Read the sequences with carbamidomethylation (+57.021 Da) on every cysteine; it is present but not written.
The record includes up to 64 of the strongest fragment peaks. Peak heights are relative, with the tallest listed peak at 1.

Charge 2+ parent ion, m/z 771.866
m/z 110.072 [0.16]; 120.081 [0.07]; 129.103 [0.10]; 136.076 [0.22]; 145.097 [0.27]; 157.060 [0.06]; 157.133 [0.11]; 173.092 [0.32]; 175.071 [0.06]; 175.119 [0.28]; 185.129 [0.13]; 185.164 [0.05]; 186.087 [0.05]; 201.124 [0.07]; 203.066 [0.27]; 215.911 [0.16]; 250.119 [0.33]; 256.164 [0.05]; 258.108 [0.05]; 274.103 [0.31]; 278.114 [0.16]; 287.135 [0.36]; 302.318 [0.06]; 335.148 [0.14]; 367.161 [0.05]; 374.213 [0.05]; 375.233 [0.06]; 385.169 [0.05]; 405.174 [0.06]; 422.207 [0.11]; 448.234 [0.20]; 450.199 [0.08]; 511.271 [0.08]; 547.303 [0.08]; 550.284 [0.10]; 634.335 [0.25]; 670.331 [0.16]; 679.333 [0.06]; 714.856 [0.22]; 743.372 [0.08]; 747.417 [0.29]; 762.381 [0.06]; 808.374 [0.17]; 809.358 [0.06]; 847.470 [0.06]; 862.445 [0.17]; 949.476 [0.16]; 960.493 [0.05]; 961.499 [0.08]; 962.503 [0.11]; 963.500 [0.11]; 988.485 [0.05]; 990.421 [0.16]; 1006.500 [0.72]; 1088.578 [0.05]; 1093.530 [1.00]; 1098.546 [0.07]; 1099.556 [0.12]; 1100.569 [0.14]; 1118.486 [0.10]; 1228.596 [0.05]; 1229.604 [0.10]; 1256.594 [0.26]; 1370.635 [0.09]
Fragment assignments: y1+ = 175.12, y2+ = 335.15, y3+ = 448.23, y4+ = 547.30, y5+ = 634.34, y6+ = 747.42, y7+ = 862.45, y8+ = 949.48, y9+ = 1006.50, y10+ = 1093.53, y11+ = 1256.59, y12+ = 1370.64, b2+ = 173.09, b3+ = 287.14, b4+ = 450.20, y9-H2O+ = 988.49, a2+ = 145.10, a4+ = 422.21, internal SD-CO = 175.07, internal AN = 186.09, internal LS = 201.12, internal SD = 203.07, internal NY-CO = 250.12, internal NY = 278.11, imm. Y = 136.08
Best hit: TANYSGSDLSVLCR [0.99]
Cleavages seen: 12 of 13 | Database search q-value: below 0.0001 | Residues the ladder does not order: T1-A2

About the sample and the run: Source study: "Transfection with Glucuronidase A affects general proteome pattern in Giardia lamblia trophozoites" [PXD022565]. In terms of species, the sample is from Giardia duodenalis assemblage B. Conditions of this sample: strain: WBC6; material: trophozoites; genotype: wild type (untransfected); medium: modified TYI-S-33. Digestion protease: trypsin. The peptide ions were fragmented by HCD; the mass spectrometer was Q Exactive HF.